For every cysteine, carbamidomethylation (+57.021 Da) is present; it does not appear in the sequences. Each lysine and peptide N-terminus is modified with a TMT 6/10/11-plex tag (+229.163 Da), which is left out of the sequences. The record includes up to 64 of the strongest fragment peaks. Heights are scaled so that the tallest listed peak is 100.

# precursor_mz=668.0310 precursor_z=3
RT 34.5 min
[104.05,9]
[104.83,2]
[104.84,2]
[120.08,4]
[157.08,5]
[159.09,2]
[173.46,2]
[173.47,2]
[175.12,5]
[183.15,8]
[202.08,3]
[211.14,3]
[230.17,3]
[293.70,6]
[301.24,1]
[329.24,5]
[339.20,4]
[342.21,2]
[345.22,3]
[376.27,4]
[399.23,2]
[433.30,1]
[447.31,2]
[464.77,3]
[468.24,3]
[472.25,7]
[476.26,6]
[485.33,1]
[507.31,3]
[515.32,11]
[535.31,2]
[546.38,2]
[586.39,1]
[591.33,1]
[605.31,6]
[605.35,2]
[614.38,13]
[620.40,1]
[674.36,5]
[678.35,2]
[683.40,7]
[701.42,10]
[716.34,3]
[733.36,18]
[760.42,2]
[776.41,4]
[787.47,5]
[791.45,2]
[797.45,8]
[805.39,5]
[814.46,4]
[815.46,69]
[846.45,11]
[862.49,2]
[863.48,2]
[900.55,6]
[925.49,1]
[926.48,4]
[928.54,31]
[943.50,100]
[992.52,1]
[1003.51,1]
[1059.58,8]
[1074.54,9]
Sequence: VWVSNLMPLQEMGIR
Match confidence: 0.99
Alternative assignments: -
Modifications: only the fixed ones
Molecular formula: C87[13C]4H149N22[15N]O23S2
Share of listed intensity explained: 83%
Bonds covered: 13 of 14
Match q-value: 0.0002
Organism: Chaetomium thermophilum
Neutral mass: 2001.071 Da
Residues whose order the peaks leave open: G13-I14
What each peak is: immonium M 104.05; immonium W 159.09; y1 175.12; int PL-CO 183.15; int SN 202.08; int PL 211.14; cleaved tag 230.17; a1 301.24; b1 329.24; int PLQ 339.20; y3 345.22; int PLQE 468.24; y8^2+ 472.25; y4 476.26; b2 515.32; a3 586.39; y5 605.31; b3 614.38; b4-H2O 683.40; b4 701.42; y6-NH3 716.34; y6 733.36; a5 787.47; b5-H2O 797.45; b5 815.46; y7 846.45; a6 900.55; y8-H2O 925.49; y8-NH3 926.48; b6 928.54; y8 943.50; b7 1059.58; y9 1074.54

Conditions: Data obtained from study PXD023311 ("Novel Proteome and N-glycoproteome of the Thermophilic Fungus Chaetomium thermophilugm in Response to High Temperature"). Taxon: Thermochaetoides thermophila. Experimental condition: strain: CGMCC 3.17990; material: mycelium; medium: CCM medium; time: 3 days growth; temperature: 30, 50 and 55 °C mixed in one TMT set; fraction: 14. Digest: trypsin. The mass spectrometer used was Q Exactive Plus, with HCD as the fragmentation method.